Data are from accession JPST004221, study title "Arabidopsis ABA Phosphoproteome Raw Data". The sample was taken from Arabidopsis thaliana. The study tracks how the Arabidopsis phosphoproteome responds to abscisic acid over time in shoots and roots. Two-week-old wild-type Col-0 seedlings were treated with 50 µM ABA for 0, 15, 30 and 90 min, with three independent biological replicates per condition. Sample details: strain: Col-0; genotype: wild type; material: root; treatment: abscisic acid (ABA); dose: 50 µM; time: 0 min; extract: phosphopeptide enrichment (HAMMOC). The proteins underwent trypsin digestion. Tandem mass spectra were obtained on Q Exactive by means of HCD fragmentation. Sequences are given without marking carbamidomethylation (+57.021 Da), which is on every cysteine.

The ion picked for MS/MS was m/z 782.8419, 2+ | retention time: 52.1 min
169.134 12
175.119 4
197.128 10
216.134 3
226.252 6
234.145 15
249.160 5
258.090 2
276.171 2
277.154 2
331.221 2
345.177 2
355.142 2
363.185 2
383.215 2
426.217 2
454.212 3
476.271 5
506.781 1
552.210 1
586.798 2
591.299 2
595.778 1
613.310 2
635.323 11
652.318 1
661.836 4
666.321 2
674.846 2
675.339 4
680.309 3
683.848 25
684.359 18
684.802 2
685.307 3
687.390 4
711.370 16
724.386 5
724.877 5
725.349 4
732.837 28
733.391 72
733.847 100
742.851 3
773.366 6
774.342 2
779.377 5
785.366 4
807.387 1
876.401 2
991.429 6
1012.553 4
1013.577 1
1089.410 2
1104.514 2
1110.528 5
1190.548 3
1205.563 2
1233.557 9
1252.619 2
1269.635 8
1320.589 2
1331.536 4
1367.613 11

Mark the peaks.
234.145,y2
363.185,y3
476.271,y4
591.299,y5
277.154,b2
552.210,b4
807.387,b6
1089.410,b8
1331.536,b10
216.134,y2-H2O
345.177,y3-H2O
1190.548,y10-H3PO4
595.778,y10-H3PO4(2+)
652.318,y11-H3PO4(2+)
876.401,b7-H3PO4
991.429,b8-H3PO4
1104.514,b9-H3PO4
1233.557,b10-H3PO4
1320.589,b11-H3PO4
249.160,a2
733.847,p-H3PO4(2+)

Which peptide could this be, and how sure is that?
YLCDRVS[Phospho]DLESK (confidence 0.99)

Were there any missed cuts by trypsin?
The sequence shows 1: after R5.

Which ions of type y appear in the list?
y2, y3, y4 and y5.

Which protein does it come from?
BAG family molecular chaperone regulator 7 (BAG7, Q9LVA0), residues 91 to 102; it is shared, with other genes numbering 3.